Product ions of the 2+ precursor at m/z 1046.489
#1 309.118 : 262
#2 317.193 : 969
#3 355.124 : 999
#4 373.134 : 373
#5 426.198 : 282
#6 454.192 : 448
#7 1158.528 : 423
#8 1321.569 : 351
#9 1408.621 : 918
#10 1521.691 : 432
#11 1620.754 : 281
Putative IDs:
1) EGADVVLSYLPEEEEDAAR (very likely)
Chemical formula: C89H138N22O36
Theoretical neutral mass: 2090.9644 Da
Matched intensity: 91%
Bond coverage: 7 of 18
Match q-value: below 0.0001
Order taken from the database: E1-D4, L10-D16, A17-R19
What each peak is: 355.124 [b_4-H2O+]; 317.193 [y_3+]; 1408.621 [y_12+]; 454.192 [b_5-H2O+]; 1521.691 [y_13+]; 1158.528 [y_10+]; 373.134 [b_4+]; 1321.569 [y_11+]; 1620.754 [y_14+]

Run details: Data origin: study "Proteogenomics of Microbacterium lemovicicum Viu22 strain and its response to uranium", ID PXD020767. Sample origin: Microbacterium sp. LEw-1055. Proteins separated by SDS-PAGE, bands sliced and digested with trypsin; peptides analysed by nanoLC-MS/MS on a Q Exactive HF with a 180-min gradient. The protease used was trypsin. Acquired on Q Exactive HF.